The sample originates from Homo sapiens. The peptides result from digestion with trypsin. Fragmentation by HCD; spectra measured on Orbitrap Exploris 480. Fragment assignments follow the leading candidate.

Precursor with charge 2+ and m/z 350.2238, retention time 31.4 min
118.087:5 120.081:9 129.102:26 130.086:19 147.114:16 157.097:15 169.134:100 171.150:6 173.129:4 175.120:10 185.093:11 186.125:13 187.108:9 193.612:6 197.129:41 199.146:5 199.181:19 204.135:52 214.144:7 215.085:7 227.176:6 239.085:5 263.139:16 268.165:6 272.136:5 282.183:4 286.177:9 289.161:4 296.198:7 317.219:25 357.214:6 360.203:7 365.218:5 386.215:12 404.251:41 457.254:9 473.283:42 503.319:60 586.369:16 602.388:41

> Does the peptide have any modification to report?
No reportable modification.

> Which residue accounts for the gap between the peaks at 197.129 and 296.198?
The peaks are 99.069 apart, matching valine (V) with residue mass 99.068.

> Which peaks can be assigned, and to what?
147.114 y1 +K
204.135 y2 +G
317.219 y3 +L
404.251 y4 +S
503.319 y5 +V
602.388 y6 +V
197.129 b2 +PV
296.198 b3 +V
129.102 y1-18
130.086 y1-17
186.125 y2-18
187.108 y2-17
365.218 b4-18
169.134 a2
171.150 internal VV-28
199.146 internal VV
268.165 internal VVS-18
286.177 internal VVS
357.214 internal VSLG

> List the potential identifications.
PVVSLGK - very high

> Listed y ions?
y1, y2, y3, y4, y5 and y6.